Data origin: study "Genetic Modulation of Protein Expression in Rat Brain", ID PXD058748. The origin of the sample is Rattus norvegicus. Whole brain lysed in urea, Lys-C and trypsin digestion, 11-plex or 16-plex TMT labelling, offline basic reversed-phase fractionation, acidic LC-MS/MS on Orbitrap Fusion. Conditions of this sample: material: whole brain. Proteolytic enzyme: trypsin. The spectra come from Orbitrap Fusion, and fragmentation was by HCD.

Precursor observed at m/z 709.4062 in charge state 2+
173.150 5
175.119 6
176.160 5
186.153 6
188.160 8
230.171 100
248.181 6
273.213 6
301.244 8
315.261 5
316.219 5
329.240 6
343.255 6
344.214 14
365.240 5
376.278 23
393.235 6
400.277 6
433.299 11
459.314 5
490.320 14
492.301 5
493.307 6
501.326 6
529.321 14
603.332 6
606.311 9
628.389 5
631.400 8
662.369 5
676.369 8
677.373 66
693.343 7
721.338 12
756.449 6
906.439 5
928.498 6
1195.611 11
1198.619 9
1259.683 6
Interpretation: (tmt)-LGEVQGDNK(tmt) - confident
Modifications: a TMT 6/10/11-plex tag on the N-terminus and a TMT 6/10/11-plex tag on K9; Monoisotopic mass: 1416.7978 Da; Explained intensity: 43%; Backbone bonds with an ion: 7 of 8; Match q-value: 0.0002; Residues whose order the peaks leave open: G6-D7
What each peak is:
173.150 5 unknown
175.119 6 unknown
176.160 5 unknown
186.153 6 unknown
188.160 8 unknown
230.171 100 whole tag
248.181 6 unknown
273.213 6 unknown
301.244 8 unknown
315.261 5 a1+
316.219 5 unknown
329.240 6 unknown
343.255 6 b1+
344.214 14 unknown
365.240 5 unknown
376.278 23 y1+
393.235 6 unknown
400.277 6 b2+
433.299 11 unknown
459.314 5 unknown
490.320 14 y2+
492.301 5 unknown
493.307 6 unknown
501.326 6 a3+
529.321 14 b3+
603.332 6 unknown
606.311 9 unknown
628.389 5 b4+
631.400 8 unknown
662.369 5 y4+
676.369 8 unknown
677.373 66 unknown
693.343 7 unknown
721.338 12 unknown
756.449 6 b5+
906.439 5 unknown
928.498 6 b7+
1195.611 11 unknown
1198.619 9 unknown
1259.683 6 unknown